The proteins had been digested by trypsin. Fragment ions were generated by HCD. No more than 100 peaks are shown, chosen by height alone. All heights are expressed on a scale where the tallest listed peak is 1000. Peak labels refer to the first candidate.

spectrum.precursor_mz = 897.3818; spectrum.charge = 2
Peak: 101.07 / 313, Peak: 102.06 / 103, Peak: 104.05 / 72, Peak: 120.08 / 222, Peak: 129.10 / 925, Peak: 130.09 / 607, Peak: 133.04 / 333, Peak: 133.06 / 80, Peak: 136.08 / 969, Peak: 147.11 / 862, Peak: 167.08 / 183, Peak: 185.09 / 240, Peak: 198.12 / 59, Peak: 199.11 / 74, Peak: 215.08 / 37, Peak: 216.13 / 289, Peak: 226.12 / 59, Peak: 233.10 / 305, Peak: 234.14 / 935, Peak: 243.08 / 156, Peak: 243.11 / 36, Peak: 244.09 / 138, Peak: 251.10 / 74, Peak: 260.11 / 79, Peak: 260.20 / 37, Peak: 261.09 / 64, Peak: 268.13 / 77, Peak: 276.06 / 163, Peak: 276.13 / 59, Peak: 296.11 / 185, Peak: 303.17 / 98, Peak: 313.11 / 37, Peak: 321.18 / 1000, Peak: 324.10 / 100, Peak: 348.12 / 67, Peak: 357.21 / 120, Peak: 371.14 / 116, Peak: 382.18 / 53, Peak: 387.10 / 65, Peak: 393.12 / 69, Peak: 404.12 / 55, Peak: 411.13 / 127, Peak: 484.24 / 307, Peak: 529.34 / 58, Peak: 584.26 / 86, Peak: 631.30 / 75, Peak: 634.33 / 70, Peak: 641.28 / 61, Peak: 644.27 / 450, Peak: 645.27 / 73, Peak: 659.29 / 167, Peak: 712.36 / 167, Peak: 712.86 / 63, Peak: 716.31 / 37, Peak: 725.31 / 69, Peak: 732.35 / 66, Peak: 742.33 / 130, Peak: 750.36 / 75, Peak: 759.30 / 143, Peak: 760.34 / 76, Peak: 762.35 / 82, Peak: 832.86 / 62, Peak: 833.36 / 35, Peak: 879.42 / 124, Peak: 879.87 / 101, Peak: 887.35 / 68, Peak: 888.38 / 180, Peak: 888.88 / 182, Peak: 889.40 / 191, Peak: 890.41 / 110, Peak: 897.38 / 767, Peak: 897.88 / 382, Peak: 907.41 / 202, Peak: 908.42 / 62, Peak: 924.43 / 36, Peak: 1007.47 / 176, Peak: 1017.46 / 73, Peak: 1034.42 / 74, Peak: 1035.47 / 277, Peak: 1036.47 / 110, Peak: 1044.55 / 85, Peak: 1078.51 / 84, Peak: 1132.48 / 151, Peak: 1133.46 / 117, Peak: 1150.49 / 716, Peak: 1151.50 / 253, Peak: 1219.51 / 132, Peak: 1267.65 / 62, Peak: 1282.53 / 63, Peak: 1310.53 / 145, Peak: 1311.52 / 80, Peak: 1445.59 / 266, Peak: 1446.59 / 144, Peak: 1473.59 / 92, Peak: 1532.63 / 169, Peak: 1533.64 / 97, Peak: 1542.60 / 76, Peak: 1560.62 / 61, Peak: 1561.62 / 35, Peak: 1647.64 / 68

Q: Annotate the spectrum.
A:
m/z 101.07: Imm-Q
m/z 102.06: a1
m/z 104.05: Imm-M
m/z 120.08: Imm-F
m/z 129.10: y1-H2O
m/z 130.09: y1-NH3
m/z 133.04: Imm-C(cam)
m/z 136.08: Imm-Y
m/z 147.11: y1
m/z 216.13: y2-H2O
m/z 233.10: a2
m/z 234.14: y2
m/z 243.08: b2-H2O
m/z 243.11: int(QN)
m/z 244.09: int(QD)
m/z 251.10: int(YS)
m/z 260.11: int(MQ)
m/z 261.09: b2
m/z 276.06: int(DC[Carbamidomethyl])
m/z 276.13: int(FQ)
m/z 296.11: int(C[Carbamidomethyl]Y-CO)
m/z 303.17: y3-H2O
m/z 321.18: y3
m/z 324.10: int(C[Carbamidomethyl]Y)
m/z 371.14: b3-H2O
m/z 393.12: int(C[Carbamidomethyl]YS-H2O)
m/z 404.12: int(QDC[Carbamidomethyl])
m/z 411.13: int(C[Carbamidomethyl]YS)
m/z 484.24: y4
m/z 631.30: a5
m/z 641.28: b5-H2O
m/z 644.27: y5
m/z 645.27: y5 M+1
m/z 659.29: b5
m/z 732.35: a6
m/z 742.33: b6-H2O
m/z 759.30: y6
m/z 760.34: b6
m/z 832.86: y13++
m/z 833.36: y13++ M+1
m/z 887.35: y7
m/z 888.38: parent-H2O++
m/z 888.88: parent-H2O++ M+1
m/z 889.40: b7-H2O
m/z 890.41: b7-H2O M+1
m/z 897.38: parent++
m/z 897.88: parent++ M+1
m/z 907.41: b7
m/z 908.42: b7 M+1
m/z 1007.47: a8
m/z 1017.46: b8-H2O
m/z 1034.42: y8
m/z 1035.47: b8
m/z 1036.47: b8 M+1
m/z 1132.48: b9-H2O
m/z 1133.46: b9-NH3
m/z 1150.49: b9
m/z 1151.50: b9 M+1
m/z 1282.53: a10
m/z 1310.53: b10
m/z 1445.59: a11
m/z 1446.59: a11 M+1
m/z 1473.59: b11
m/z 1532.63: a12
m/z 1533.64: a12 M+1
m/z 1542.60: b12-H2O
m/z 1560.62: b12
m/z 1561.62: b12 M+1
m/z 1647.64: b13

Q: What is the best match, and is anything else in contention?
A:
1. EMQNRTFQDC[Carbamidomethyl]YSSK, very high, 99%

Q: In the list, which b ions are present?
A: b2, b5, b6, b7, b8, b9, b10, b11, b12 and b13.

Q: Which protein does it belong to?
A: Enoyl-CoA hydratase, mitochondrial (Echs1, Q8BH95), residues 102 to 115; the same sequence is also encoded elsewhere (other genes: 1).

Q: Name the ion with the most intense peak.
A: m/z 321.18 is identified as y3, representing the last 3 residues (SSK), charge 1+.